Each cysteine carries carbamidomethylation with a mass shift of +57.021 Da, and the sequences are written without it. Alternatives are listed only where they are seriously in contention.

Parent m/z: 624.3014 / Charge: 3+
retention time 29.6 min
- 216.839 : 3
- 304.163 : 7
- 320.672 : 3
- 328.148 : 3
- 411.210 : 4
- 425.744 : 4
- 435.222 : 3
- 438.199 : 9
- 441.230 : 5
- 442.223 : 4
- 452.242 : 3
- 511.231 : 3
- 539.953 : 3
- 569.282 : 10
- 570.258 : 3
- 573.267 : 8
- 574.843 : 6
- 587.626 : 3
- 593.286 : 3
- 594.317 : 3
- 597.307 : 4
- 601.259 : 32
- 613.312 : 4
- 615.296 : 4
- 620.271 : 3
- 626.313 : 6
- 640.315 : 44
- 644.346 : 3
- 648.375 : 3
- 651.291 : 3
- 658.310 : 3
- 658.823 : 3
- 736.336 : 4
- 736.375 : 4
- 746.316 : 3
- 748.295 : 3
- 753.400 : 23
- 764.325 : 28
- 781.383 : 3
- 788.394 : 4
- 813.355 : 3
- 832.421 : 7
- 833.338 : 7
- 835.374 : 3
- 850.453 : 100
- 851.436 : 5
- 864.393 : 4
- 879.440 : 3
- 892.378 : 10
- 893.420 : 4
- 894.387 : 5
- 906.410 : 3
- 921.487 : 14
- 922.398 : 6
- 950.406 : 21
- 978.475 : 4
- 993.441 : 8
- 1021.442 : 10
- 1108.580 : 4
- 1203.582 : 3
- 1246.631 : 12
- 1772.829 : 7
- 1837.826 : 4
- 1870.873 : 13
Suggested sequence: PPDQYYWAPLAQHER 0.99
Mods: none
Monoisotopic mass: 1869.8798 Da
Neutral mass: 1869.882 Da
Peptide ends: one end was not made by the enzyme
Residues whose order the peaks leave open: P1-D3, Q12-H13, E14-R15
Ion assignments: y7 (850.453); y5 (640.315); b5 (601.259); b6 (764.325); y6 (753.400); b7 (950.406); y8 (921.487); y4 (569.282); b8 (1021.442); b4 (438.199); a5 (573.267); a8 (993.441); y2 (304.163); y6-NH3 (736.375); b6-H2O (746.316); y12++ (781.383); y8-H2O++ (452.242)

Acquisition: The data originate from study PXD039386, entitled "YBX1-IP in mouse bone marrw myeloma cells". The sample derives from Mus musculus. Recorded for this sample: material: bone marrow myeloma cells; treatment: immunoprecipitation with anti-YBX1 antibody; extract: YBX1 immunoprecipitate, in-gel trypsin digest. The protease here was trypsin. Which instrument and fragmentation? Q Exactive HF and CID.